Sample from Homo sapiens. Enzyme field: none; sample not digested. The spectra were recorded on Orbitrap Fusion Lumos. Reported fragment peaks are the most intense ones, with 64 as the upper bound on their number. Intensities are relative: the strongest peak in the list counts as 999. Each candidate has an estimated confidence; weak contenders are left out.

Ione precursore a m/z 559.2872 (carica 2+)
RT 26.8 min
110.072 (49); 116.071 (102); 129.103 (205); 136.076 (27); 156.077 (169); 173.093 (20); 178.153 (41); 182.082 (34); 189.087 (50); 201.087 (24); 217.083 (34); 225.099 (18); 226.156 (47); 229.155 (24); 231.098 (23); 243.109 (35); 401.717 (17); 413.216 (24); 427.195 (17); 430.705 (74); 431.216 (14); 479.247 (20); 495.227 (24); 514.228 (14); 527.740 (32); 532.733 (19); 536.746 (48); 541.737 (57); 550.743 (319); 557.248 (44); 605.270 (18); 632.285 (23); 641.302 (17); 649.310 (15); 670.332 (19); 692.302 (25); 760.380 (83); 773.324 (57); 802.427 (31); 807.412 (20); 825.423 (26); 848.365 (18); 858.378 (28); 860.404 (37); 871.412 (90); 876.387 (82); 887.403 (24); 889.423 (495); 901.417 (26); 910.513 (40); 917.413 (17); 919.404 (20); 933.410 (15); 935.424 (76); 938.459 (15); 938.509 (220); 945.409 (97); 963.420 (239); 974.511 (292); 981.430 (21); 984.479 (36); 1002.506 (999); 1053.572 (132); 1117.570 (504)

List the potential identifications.
AEM(ox)RQKEIP
Probability correct: 98%

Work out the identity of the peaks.
116.071 (y(1)), 229.155 (y(2)), 201.087 (b(2)), 632.285 (b(5)), 760.380 (b(6)), 889.423 (b(7)), 1002.506 (b(8)), 825.423 (b(7)-CH4SO), 871.412 (b(7)-H2O), 938.509 (b(8)-CH4SO), 173.093 (a(2)), 974.511 (a(8)), 1117.570 (precursor)